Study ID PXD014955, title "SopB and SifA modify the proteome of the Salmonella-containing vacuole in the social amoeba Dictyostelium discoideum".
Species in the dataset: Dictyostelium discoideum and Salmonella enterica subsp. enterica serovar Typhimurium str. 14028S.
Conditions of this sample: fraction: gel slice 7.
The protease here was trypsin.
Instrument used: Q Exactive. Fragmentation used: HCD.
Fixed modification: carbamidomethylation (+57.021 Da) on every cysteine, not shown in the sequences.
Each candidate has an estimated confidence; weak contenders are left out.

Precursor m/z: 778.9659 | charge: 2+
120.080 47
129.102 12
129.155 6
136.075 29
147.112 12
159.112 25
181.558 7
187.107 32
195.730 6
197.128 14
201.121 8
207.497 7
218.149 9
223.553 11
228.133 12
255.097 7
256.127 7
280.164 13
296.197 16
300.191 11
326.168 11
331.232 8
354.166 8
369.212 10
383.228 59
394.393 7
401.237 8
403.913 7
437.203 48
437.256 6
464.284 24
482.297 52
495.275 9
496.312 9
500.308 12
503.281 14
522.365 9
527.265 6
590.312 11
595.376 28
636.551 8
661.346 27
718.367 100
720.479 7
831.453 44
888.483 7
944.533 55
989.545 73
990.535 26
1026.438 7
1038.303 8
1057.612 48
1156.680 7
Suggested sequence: SVLTVIILGASGDLAK, 99%
Formula: C70H125N17O22; Share of listed intensity explained: 55%; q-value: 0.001; Protein: Glucose-6-phosphate 1-dehydrogenase (g6pd-1, Q557D2); Taxon: Dictyostelium discoideum
Assigned peaks:
- 147.11: y(1)
- 218.15: y(2)
- 331.23: y(3)
- 503.28: y(5)
- 590.31: y(6)
- 661.35: y(7)
- 718.37: y(8)
- 831.45: y(9)
- 944.53: y(10)
- 1057.61: y(11)
- 1156.68: y(12)
- 187.11: b(2)
- 300.19: b(3)
- 401.24: b(4)
- 500.31: b(5)
- 129.10: y(1)-H2O
- 201.12: y(2)-NH3
- 383.23: b(4)-H2O
- 482.30: b(5)-H2O
- 595.38: b(6)-H2O
- 159.11: a(2)